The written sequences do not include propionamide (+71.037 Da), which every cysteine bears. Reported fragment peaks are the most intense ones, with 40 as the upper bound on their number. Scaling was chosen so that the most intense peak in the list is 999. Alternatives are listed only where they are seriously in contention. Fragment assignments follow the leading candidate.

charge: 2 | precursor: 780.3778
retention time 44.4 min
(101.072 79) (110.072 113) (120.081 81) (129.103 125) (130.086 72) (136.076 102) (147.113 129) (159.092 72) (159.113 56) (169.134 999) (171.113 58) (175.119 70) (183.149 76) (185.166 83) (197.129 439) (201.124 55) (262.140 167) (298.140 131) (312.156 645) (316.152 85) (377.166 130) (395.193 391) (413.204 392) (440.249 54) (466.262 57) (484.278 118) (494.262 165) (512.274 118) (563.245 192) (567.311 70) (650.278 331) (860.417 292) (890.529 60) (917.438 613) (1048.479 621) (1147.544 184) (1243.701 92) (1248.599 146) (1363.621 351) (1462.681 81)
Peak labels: y1 +K 147.113 | y2 +D 262.140 | y3 +D 377.166 | y4 +W 563.245 | y5 +S 650.278 | y7 +PL 860.417 | y8 +G 917.438 | y9 +M 1048.479 | y10 +V 1147.544 | y11 +T 1248.599 | y12 +D 1363.621 | y13 +V 1462.681 | b2 +PV 197.129 | b3 +D 312.156 | b4 +T 413.204 | b5 +V 512.274 | y1-H2O 129.103 | y1-NH3 130.086 | b4-H2O 395.193 | b5-H2O 494.262 | a2 169.134 | a5 484.278 | int(TV) 201.124 | int(VDT-H2O) 298.140 | int(VDT) 316.152 | W immonium 159.092
Candidate: PVDTVMGPLSWDDK - firm
Formula: C69H106N16O23S
Theoretical neutral mass: 1558.7337 Da
Precursor mass error: +4.7 ppm
Share of listed intensity explained: 87%
Cleavages seen: 12 of 13
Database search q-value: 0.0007
Neutral mass: 1558.741 Da

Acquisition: Digestion was done with trypsin. Acquired on Q Exactive.